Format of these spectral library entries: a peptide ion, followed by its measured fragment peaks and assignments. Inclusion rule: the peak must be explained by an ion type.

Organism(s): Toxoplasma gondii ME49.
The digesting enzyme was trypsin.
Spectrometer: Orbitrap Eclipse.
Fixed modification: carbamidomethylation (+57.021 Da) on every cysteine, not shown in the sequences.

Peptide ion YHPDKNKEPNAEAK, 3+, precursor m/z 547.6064
110.071 / 8 [Imm-H]
129.102 / 10 [y1-H2O]
130.086 / 2 [y1-NH3]
136.075 / 4 [Imm-Y]
147.113 / 4 [y1]
200.139 / 2 [y2-H2O]
212.103 / 1 [internal PN]
213.087 / 2 [internal PD]
218.150 / 14 [y2]
244.130 / 2 [internal DK]
273.134 / 21 [a2]
283.141 / 2 [internal PNA]
301.130 / 74 [b2]
315.167 / 2 [y6++]
329.182 / 1 [y3-H2O]
341.182 / 4 [internal PDK]
347.193 / 2 [y3]
412.182 / 3 [internal EPNA]
418.230 / 2 [y4]
455.224 / 5 [internal PDKN]
483.221 / 2 [internal PNAEA]
493.252 / 11 [y13+++]
506.747 / 3 [b8++]
532.273 / 3 [y5]
541.933 / 2 [prec-NH3+++]
556.291 / 2 [y10-NH3++]
564.805 / 12 [y10++]
583.319 / 5 [internal PDKNK]
622.318 / 7 [y11++]
629.325 / 33 [y6]
661.839 / 9 [y12-H2O++]
662.333 / 12 [y12-NH3++]
670.844 / 100 [y12++]
712.360 / 13 [internal PDKNKE]
739.368 / 2 [y13++]
740.356 / 4 [y7-H2O]
758.367 / 8 [y7]
886.460 / 7 [y8]
983.487 / 1 [y9-NH3]
994.482 / 3 [b8-H2O]
1000.502 / 7 [y9]
1243.621 / 1 [y11]
Confidence in the match: 0.99

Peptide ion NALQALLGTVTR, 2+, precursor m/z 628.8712
158.092 / 23 [a2]
175.118 / 8 [y1]
185.128 / 3 [internal AL]
186.087 / 32 [b2]
201.124 / 3 [internal TV]
242.149 / 11 [internal LQ]
259.143 / 3 [y2-NH3]
271.176 / 5 [a3]
276.168 / 3 [y2]
281.160 / 6 [b3-H2O]
282.143 / 6 [b3-NH3]
299.171 / 34 [b3]
313.187 / 10 [internal ALQ]
375.237 / 3 [y3]
384.225 / 3 [internal ALQA]
427.231 / 5 [b4]
470.783 / 8 [y9-H2O++]
476.284 / 6 [y4]
481.241 / 8 [b5-NH3]
498.266 / 9 [b5]
533.305 / 58 [y5]
594.322 / 4 [b6-NH3]
611.346 / 5 [b6]
646.388 / 49 [y6]
759.473 / 49 [y7]
812.501 / 2 [y8-H2O]
830.510 / 99 [y8]
940.555 / 7 [y9-H2O]
941.544 / 15 [y9-NH3]
958.568 / 100 [y9]
1071.652 / 29 [y10]
Confidence in the match: 0.99

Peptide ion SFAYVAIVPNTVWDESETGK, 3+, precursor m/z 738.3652
120.080 / 16 [Imm-F]
129.102 / 5 [y1-H2O]
136.075 / 18 [Imm-Y]
159.091 / 12 [Imm-W]
185.128 / 6 [internal AI]
197.128 / 4 [internal VP]
204.134 / 8 [y2]
207.112 / 49 [a2]
212.103 / 19 [internal PN]
235.108 / 34 [b2]
284.196 / 11 [internal VAI]
288.135 / 6 [b3-H2O]
295.140 / 16 [internal PNT-H2O]
305.181 / 14 [y3]
306.144 / 37 [b3]
313.150 / 21 [internal PNT]
334.176 / 15 [internal AYV]
405.213 / 8 [internal AYVA]
412.218 / 10 [internal VPNT]
441.215 / 7 [a4]
447.262 / 5 [internal YVAI]
451.196 / 8 [b4-H2O]
467.692 / 7 [y8-NH3++]
469.208 / 13 [b4]
521.260 / 9 [y5]
550.264 / 12 [b5-H2O]
568.277 / 12 [b5]
621.303 / 18 [b6-H2O]
639.315 / 19 [b6]
650.297 / 14 [y6]
672.808 / 16 [y12-H2O++]
681.813 / 22 [y12++]
752.398 / 10 [b7]
765.328 / 27 [y7]
933.397 / 6 [y8-H2O]
951.405 / 100 [y8]
1050.473 / 17 [y9]
1151.520 / 10 [y10]
1344.614 / 7 [y12-H2O]
1362.615 / 42 [y12]
Confidence in the match: 0.99